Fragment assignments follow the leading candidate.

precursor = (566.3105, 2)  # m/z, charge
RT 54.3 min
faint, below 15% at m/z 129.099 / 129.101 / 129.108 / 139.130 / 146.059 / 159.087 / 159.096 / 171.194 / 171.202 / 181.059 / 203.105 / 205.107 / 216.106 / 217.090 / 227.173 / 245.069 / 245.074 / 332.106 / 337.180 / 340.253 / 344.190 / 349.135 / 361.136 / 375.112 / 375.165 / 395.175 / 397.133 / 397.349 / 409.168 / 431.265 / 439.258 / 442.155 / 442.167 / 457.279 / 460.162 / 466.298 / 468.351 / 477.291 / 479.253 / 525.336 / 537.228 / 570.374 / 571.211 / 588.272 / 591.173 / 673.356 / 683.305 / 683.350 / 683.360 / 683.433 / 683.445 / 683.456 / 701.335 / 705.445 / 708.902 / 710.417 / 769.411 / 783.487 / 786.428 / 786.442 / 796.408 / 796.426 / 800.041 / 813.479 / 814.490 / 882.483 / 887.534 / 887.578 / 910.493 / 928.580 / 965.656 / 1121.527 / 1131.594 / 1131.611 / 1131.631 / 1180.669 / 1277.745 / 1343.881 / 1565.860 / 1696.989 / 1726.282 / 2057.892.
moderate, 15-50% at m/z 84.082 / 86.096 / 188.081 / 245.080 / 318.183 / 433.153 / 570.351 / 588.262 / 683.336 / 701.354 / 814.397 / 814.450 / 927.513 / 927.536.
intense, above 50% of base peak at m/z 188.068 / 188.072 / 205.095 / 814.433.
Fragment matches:
- b7, 814.433
- y1, 205.095
- b6, 701.354
- imm(L/I), 86.096
- b8, 927.513
- imm(K-NH3), 84.082
- y2, 318.183
- b6-H2O, 683.336
- b5, 588.262
- b3, 332.106
- b7-H2O, 796.426
- SQKI internal, 457.279
- SQK internal, 344.190
- KILI internal, 468.351
- b4-H2O, 442.155
- b4, 460.162
- b2, 245.074
- y3, 431.265
- b8-NH3, 910.493
- p, 1131.611
- y7, 887.534
- y6-NH3, 783.487
Candidates:
  DESQKILIW, probability 99%
Calculated mass: 1130.5972 Da; Precursor error: +8.2 ppm; Share of listed intensity explained: 34%; Bonds covered: 7 of 8; Source protein: Fanconi anemia group C protein (FANCC, Q00597); Location: 84-92; Organism: Homo sapiens; Residues the ladder does not order: D1-E2

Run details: The material is from Homo sapiens. Recorded for this sample: strain: LCL 721.220; material: B-lymphoblast cell line; genotype: HLA-B*44:02 with tapasin; extract: MHC class I immunoaffinity purified peptides, acid eluted; fraction: 6. Which protease was used? None; the peptides were measured undigested. Mass spectrometer: TripleTOF 5600.